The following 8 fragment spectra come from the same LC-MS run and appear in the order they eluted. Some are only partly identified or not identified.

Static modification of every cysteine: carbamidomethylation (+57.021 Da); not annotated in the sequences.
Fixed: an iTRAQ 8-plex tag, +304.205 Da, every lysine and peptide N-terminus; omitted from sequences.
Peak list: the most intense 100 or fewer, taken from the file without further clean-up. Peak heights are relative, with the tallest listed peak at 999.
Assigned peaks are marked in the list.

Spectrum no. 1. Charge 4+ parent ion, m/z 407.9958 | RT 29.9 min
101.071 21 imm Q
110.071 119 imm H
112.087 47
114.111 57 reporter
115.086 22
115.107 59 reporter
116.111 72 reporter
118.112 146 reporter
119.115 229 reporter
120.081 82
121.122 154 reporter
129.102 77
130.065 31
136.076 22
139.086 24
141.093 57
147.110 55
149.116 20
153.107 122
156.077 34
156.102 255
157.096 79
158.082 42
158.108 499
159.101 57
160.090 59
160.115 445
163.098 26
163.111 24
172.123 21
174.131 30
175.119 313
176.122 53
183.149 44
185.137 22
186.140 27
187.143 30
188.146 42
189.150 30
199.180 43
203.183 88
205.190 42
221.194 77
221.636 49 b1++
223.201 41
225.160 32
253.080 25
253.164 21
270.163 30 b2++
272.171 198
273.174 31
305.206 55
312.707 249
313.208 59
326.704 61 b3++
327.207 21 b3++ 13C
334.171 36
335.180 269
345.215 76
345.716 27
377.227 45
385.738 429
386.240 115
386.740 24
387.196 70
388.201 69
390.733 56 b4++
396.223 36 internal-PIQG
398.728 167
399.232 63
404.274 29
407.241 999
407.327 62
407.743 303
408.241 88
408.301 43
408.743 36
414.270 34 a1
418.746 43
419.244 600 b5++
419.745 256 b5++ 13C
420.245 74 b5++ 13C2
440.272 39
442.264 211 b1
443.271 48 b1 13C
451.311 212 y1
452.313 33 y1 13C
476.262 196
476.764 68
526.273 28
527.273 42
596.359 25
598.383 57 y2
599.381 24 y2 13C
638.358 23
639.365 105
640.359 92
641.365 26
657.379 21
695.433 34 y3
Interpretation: HPIQGPPFK (prob. 0.99)
Error: -7.3 ppm
Matched intensity: 27%
Cleavages seen: 8 of 8
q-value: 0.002

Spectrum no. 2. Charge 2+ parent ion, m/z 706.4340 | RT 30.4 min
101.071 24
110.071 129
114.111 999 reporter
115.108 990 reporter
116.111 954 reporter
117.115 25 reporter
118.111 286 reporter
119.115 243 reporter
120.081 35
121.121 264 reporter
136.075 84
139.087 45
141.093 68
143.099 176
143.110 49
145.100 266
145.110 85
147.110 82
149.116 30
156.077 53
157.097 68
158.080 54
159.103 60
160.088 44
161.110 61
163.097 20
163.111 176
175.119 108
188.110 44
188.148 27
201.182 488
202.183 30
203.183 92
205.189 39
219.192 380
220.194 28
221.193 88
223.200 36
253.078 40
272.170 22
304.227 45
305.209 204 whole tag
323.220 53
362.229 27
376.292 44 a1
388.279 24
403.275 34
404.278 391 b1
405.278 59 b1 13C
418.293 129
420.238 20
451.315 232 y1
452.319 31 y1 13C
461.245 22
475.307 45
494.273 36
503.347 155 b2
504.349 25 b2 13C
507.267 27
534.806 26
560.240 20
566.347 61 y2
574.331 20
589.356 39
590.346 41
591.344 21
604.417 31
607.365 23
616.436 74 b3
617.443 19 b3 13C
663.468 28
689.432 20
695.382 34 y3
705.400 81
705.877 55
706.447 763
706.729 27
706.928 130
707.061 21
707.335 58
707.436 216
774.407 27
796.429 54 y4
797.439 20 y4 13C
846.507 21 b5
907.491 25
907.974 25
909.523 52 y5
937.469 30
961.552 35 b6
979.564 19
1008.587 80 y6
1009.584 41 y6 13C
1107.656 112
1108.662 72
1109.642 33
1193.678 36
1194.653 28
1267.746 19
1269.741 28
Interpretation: VVITEDK (prob. 0.99)
Error: -0.6 ppm
Matched intensity: 49%
Cleavages seen: 6 of 6
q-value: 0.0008

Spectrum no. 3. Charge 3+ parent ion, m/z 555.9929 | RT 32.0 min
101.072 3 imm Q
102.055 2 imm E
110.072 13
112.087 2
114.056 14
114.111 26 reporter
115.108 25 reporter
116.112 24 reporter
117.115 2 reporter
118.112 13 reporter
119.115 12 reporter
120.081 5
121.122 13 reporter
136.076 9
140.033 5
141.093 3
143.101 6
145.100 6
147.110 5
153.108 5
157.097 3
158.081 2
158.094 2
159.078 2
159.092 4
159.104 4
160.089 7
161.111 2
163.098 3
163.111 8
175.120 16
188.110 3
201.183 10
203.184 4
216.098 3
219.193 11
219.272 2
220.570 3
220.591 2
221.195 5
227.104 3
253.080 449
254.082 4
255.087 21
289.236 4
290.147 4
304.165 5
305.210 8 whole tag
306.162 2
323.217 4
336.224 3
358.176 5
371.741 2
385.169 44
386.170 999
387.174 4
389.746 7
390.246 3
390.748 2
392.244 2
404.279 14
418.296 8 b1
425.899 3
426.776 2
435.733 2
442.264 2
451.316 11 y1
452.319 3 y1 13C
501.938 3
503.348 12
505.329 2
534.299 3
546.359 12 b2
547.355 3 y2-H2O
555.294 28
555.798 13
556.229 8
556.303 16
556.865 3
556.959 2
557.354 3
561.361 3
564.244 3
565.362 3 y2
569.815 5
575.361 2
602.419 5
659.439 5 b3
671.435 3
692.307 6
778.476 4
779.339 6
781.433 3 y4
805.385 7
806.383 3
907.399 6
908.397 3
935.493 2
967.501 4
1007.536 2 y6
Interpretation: IQIPESENK (prob. 0.70); else VVEALSRWVFR (prob. 0.10)

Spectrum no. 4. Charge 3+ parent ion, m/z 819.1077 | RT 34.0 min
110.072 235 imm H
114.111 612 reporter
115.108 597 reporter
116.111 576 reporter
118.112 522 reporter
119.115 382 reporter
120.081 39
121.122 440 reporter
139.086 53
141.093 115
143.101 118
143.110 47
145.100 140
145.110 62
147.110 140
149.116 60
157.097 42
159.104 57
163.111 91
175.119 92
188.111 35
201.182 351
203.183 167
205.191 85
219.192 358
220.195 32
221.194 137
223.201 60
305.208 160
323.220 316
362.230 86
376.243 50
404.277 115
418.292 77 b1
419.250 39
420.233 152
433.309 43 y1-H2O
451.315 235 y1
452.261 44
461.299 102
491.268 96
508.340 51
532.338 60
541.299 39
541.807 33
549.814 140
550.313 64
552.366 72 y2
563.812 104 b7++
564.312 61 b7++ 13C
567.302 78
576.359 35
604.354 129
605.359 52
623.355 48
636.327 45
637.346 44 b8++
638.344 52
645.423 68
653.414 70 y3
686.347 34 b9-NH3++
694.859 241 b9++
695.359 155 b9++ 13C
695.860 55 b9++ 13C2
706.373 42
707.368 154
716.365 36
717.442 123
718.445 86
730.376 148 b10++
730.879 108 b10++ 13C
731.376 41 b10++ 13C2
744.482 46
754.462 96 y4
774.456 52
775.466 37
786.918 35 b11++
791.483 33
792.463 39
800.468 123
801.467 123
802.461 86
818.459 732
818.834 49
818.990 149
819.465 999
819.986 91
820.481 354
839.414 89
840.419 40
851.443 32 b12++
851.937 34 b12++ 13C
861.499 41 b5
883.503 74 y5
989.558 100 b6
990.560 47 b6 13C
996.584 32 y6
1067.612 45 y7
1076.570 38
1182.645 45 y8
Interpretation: ISELNQHFDALETTTK (prob. 0.99)
Error: -8.3 ppm
Matched intensity: 41%
Cleavages seen: 12 of 15
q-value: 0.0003

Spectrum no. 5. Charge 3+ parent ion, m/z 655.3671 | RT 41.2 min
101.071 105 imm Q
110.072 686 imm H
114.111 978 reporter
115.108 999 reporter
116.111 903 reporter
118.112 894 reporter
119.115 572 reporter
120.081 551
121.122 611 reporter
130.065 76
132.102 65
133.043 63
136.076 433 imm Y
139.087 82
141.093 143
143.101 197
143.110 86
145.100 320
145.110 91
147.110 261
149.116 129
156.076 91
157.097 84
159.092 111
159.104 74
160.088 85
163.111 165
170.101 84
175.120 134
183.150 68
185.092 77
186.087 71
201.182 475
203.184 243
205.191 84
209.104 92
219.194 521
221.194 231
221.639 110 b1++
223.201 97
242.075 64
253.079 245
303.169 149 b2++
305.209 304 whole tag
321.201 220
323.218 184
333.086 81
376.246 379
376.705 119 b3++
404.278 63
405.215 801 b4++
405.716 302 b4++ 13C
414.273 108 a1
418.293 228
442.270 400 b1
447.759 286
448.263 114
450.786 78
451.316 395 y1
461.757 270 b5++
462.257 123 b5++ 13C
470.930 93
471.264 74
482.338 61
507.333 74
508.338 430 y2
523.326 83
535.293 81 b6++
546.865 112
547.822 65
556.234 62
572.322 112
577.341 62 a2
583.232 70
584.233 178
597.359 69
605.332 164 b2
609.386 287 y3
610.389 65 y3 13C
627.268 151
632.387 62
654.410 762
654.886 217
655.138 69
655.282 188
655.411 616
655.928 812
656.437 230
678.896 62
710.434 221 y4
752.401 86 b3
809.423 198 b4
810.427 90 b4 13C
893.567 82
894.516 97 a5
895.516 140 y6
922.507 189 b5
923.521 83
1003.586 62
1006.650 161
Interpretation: HYFGLFGQTTGK (prob. 0.99)
Error: +0.9 ppm
Matched intensity: 50%
Cleavages seen: 10 of 11
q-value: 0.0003

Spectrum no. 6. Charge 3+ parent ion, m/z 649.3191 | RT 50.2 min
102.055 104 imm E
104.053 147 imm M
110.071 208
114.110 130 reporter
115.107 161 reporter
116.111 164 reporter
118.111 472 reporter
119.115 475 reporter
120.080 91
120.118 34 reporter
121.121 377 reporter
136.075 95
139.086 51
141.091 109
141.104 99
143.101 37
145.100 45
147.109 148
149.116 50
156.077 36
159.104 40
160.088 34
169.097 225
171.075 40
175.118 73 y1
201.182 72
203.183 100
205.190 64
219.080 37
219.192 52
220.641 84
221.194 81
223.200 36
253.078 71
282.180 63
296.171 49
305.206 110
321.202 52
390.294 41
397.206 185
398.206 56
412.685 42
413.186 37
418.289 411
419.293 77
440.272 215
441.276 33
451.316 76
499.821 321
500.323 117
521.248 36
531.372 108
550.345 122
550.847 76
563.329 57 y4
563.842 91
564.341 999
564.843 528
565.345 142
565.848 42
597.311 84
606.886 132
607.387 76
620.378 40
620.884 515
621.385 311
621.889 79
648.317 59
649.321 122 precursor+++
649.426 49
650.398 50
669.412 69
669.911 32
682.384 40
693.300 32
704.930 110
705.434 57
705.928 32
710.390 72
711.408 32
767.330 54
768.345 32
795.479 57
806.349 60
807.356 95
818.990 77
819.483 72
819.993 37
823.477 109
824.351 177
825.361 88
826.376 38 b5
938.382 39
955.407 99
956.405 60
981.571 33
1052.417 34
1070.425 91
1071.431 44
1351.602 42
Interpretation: GM[Oxidation]TSEEALEDFLQR (prob. 0.90)
Error: -2.6 ppm
Matched intensity: 21%
Cleavages seen: 3 of 13
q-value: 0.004

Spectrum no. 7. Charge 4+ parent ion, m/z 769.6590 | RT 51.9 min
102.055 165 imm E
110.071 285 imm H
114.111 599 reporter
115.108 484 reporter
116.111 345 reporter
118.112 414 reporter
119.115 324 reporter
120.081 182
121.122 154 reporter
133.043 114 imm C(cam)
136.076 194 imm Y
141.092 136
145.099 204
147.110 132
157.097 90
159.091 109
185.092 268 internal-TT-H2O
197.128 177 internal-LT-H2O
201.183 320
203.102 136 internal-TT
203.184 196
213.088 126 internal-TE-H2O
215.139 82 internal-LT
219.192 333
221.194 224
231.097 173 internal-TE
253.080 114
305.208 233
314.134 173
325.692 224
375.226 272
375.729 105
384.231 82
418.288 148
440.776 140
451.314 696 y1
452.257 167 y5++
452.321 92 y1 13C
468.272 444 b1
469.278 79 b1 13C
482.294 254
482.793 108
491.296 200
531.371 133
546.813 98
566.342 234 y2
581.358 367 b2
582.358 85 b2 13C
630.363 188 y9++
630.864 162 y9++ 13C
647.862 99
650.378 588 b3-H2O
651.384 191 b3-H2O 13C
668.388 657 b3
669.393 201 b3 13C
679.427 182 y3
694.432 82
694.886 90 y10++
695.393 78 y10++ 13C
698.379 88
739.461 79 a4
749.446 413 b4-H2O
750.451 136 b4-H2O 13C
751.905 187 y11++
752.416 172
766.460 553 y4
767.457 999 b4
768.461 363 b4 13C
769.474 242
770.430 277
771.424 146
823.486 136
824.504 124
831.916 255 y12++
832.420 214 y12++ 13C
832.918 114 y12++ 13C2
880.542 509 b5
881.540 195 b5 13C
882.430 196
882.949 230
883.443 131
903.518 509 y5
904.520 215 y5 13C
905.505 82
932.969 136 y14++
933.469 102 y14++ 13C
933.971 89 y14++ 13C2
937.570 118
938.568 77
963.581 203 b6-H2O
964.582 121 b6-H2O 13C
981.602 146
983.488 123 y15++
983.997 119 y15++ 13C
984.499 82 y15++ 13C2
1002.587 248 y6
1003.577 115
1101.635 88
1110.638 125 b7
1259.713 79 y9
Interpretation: YLSVLTETTTCNEGTVVHSLDK (prob. 0.99)
Error: +0.4 ppm
Matched intensity: 69%
Cleavages seen: 17 of 21
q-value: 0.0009

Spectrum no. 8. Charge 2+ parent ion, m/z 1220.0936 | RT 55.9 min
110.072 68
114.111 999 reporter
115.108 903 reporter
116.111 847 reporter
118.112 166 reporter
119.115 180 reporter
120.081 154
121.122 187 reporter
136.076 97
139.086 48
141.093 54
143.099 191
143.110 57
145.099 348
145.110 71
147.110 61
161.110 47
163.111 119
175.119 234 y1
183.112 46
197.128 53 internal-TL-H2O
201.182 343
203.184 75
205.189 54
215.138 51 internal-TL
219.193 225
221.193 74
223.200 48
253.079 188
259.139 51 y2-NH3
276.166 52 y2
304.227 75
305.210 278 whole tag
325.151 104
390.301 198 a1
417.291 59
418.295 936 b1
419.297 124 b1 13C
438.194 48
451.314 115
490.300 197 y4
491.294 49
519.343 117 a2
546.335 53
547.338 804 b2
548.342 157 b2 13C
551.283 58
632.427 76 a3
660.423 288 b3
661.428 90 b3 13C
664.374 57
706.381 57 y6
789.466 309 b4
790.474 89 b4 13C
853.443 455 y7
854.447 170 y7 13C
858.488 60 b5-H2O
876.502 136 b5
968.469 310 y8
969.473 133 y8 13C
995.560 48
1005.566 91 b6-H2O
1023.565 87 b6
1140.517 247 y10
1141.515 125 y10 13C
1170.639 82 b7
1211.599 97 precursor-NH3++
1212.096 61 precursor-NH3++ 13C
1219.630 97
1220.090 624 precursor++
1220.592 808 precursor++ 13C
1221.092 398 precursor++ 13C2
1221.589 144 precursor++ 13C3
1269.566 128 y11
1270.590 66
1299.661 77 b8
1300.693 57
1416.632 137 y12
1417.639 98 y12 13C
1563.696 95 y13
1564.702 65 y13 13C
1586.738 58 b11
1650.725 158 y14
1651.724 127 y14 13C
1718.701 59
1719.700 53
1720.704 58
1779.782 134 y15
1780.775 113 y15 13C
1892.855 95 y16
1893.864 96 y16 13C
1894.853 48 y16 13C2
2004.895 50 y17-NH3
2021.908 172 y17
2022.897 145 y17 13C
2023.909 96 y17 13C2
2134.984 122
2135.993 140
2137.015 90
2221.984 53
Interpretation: IEIESFFEGDDFSETLTR (prob. 0.99)
Error: -2.9 ppm
Matched intensity: 78%
Cleavages seen: 14 of 17
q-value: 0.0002

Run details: Sample species: Penaeus vannamei. The proteins had been digested by trypsin. Run on Q Exactive HF.